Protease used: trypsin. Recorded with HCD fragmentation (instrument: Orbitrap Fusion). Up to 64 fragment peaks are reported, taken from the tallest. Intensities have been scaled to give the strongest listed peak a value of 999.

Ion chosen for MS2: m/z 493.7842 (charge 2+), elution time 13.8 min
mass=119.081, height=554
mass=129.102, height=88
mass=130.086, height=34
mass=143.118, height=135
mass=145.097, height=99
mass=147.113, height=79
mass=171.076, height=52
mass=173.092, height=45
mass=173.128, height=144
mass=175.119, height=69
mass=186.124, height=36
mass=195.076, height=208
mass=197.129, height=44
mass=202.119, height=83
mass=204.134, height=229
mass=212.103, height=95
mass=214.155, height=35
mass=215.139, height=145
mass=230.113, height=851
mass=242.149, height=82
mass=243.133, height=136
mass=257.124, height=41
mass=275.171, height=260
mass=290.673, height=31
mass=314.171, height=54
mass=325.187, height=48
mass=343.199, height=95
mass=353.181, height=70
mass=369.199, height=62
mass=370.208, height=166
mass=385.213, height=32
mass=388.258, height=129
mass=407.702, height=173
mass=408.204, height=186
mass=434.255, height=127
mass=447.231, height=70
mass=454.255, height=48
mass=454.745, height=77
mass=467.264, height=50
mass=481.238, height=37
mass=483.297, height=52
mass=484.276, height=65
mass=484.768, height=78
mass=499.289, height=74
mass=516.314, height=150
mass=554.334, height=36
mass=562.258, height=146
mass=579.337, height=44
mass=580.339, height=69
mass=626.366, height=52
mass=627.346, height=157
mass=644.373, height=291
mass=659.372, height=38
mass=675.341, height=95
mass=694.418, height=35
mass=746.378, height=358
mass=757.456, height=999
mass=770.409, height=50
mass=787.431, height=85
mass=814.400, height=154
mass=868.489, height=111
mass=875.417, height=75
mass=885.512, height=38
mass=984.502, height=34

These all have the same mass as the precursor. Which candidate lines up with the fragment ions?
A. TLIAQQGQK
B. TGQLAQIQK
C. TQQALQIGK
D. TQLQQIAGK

TQLQQIAGK (D).

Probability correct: 99%
Marked peaks: [(147.113, "y1"), (204.134, "y2"), (275.171, "y3"), (388.258, "y4"), (516.314, "y5"), (644.373, "y6"), (757.456, "y7"), (885.512, "y8"), (230.113, "b2"), (343.199, "b3"), (129.102, "y1-H2O"), (130.086, "y1-NH3"), (186.124, "y2-H2O"), (499.289, "y5-NH3"), (627.346, "y6-NH3"), (868.489, "y8-NH3"), (212.103, "b2-H2O"), (325.187, "b3-H2O"), (202.119, "a2"), (214.155, "int(QL-CO)"), (242.149, "int(QL)"), (257.124, "int(QQ)"), (370.208, "int(QLQ)")]
Likely also present: LEALDANSR (2+), giving y1 175.119, b2 243.133, b3 314.171, y4 447.231, y5 562.258, y6 675.341, y7 746.378, b8 814.400, y8 875.417